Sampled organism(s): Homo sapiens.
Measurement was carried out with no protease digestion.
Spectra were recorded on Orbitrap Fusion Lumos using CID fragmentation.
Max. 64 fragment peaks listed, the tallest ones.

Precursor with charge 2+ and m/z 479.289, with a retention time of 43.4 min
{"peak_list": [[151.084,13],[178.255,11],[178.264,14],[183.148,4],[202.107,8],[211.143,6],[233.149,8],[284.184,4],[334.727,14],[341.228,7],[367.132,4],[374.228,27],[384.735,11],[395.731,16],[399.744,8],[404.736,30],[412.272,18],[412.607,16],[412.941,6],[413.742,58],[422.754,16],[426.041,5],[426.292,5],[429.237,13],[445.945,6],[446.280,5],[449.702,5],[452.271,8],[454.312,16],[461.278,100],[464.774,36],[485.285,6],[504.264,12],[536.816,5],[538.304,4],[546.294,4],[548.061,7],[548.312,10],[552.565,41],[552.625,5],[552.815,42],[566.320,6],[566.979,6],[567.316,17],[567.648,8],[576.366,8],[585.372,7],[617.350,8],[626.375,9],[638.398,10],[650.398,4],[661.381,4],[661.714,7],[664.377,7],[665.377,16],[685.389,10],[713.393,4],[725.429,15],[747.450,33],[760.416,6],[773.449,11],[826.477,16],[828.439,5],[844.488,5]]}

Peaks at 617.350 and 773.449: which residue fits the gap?
The observed gap, 156.099, agrees with the residue mass of arginine (R), 156.101.

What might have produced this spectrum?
{"IARLPSSTL": "99%"}

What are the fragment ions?
233.149 -> y2, 504.264 -> y5, 617.350 -> y6, 773.449 -> y7, 844.488 -> y8, 341.228 -> b3, 454.312 -> b4, 638.398 -> b6, 725.429 -> b7, 826.477 -> b8, 413.742 -> b8²⁺, 404.736 -> b8-H2O²⁺

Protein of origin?
Kinesin-like protein KIF18B (KIF18B, Q86Y91), residues 799 to 807.

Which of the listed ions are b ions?
b3, b4, b6, b7 and b8.

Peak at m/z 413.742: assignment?
m/z 413.742, ion b8²⁺, the first 8 residues (IARLPSST), charge 2+.